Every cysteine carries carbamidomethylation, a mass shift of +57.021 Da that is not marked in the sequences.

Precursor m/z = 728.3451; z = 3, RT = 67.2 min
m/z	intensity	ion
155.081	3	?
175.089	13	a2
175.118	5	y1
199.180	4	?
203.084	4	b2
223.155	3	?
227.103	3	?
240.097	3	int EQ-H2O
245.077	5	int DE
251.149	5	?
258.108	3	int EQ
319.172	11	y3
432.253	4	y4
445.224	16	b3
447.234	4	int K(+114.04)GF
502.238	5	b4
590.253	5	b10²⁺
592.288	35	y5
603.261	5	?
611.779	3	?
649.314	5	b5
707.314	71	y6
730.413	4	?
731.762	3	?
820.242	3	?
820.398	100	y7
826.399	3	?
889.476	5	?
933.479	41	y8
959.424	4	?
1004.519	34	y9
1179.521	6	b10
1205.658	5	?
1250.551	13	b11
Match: AMK(+114.04)GFGTDEQAIIDCLGSR
Certainty: firm
PTMs: a diglycine remnant of ubiquitin on K3
Molecular formula: C90H147N27O32S2
Monoisotopic mass: 2182.0147 Da
Explained intensity: 88%
Cleavages seen: 12 of 18
Source protein: Annexin A11 (Anxa11, P97384)
Protein positions: 210-228
Species: Mus musculus
Order taken from the database: A1-M2, G6-Q10, G17-S18

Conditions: The sample was sourced from Mus musculus. Conditions of this sample: material: macrophages; treatment: lipopolysaccharide; extract: K-ε-GG ubiquitin remnant peptide enrichment. Digestion: trypsin. Mass spectrometer: Q Exactive. Fragmentation method: HCD.